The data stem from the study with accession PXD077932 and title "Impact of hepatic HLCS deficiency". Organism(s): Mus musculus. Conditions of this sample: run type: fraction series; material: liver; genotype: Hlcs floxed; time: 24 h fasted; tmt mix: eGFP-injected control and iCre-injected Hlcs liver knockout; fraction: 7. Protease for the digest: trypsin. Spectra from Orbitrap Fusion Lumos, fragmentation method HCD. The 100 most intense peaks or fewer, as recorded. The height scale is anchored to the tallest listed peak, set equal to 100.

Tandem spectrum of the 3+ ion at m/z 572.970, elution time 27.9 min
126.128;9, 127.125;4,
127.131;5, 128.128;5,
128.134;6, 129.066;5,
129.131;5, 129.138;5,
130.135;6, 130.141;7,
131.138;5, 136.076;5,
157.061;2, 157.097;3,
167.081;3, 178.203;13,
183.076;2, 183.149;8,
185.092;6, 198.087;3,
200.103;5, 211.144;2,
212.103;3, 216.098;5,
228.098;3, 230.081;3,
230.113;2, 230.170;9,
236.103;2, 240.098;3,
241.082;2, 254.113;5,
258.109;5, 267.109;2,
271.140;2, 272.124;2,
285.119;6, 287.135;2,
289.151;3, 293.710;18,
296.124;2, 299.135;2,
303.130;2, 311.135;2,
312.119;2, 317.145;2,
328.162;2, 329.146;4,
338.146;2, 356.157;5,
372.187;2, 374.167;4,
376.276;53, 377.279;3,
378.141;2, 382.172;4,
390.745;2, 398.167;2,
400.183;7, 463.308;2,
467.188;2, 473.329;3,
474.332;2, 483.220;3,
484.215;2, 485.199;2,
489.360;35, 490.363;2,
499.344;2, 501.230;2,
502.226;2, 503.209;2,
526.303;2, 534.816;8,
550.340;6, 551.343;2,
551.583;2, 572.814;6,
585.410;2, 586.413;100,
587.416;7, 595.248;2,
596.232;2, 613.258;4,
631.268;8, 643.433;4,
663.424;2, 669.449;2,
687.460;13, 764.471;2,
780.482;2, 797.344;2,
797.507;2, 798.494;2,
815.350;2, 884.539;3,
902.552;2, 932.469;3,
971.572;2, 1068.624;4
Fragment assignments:
126.128	reporter ion
127.125	reporter ion
127.131	reporter ion
128.128	reporter ion
128.134	reporter ion
129.131	reporter ion
129.138	reporter ion
130.135	reporter ion
130.141	reporter ion
131.138	reporter ion
157.097	int(PS-CO)
167.081	int(PS-H2O)
183.149	int(PL-CO)
185.092	int(PS)
198.087	b3-H2O
200.103	int(AQ)
211.144	int(PL)
212.103	int(QT-H2O)
216.098	b3
230.113	int(QT)
230.170	whole tag
240.098	int(QE-H2O)
254.113	int(PSS-H2O)
258.109	int(QE)
272.124	int(PSS)
285.119	b4-H2O
287.135	int(SAQ)
293.710	y3++
299.135	int(SQT-H2O)
303.130	b4
311.135	int(AQE-H2O)
317.145	int(SQT)
329.146	int(AQE)
356.157	b5-H2O
374.167	b5
376.276	y1
377.279	y1 isotope
400.183	int(PSSQ)
484.215	b6-H2O
485.199	b6-NH3
489.360	y2
490.363	y2 isotope
501.230	int(PSSQT)
502.226	b6
534.816	y8-H2O++
586.413	y3
587.416	y3 isotope
613.258	b7-H2O
631.268	b7
669.449	y4-H2O
687.460	y4
797.344	b9-H2O
797.507	y5-H2O
798.494	y5-NH3
815.350	b9
884.539	y6-H2O
902.552	y6
971.572	y7-H2O
1068.624	y8-H2O
Ranking:
#1 AGSSAQEPSSQTPLK(tmt) 99%
Modified residues: a TMT 6/10/11-plex tag on K15; Elemental formula: C69[13C]4H122N19[15N]O27; Calculated mass: 1715.8893 Da; Share of listed intensity explained: 79%; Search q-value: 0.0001; Species: Mus musculus